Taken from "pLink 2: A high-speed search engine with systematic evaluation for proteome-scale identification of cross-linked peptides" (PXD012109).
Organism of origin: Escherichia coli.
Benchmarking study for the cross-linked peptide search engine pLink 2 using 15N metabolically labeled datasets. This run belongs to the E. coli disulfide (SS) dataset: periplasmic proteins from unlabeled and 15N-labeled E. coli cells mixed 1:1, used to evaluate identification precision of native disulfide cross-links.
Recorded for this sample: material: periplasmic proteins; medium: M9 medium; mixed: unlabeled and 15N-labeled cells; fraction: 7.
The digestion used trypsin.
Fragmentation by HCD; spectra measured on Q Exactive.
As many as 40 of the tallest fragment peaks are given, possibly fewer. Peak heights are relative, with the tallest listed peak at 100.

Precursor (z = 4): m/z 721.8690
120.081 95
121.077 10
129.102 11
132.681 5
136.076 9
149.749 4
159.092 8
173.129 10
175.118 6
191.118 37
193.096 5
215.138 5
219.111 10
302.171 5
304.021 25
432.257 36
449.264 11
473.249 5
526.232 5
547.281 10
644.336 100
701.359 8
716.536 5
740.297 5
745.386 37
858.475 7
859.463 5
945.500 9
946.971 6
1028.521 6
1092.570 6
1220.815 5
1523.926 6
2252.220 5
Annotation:
mz,ion
175.12,y1
432.26,y4
547.28,y5
644.34,y6
745.39,y7
858.48,y8
945.50,y9
473.25,y9 2+
1092.57,y10
219.11,b2
740.30,b6
191.12,a2
215.14,int(TL)
302.17,int(SIT)
120.08,Imm-F
136.08,Imm-Y
159.09,Imm-W
Peptide call: AFDGYWGTKPQIDTLVFSITPDASVR - 90%
Mods: none
Elemental formula: C133H198N32O40
Mass error: +0.9 ppm
Matched intensity: 75%
Cleavages seen: 10 of 25
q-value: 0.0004
Protein: Dipeptide-binding protein (dppA, P23847)
Residues: 228-253
Taxon: Escherichia coli
Precursor neutral mass: 2883.447 Da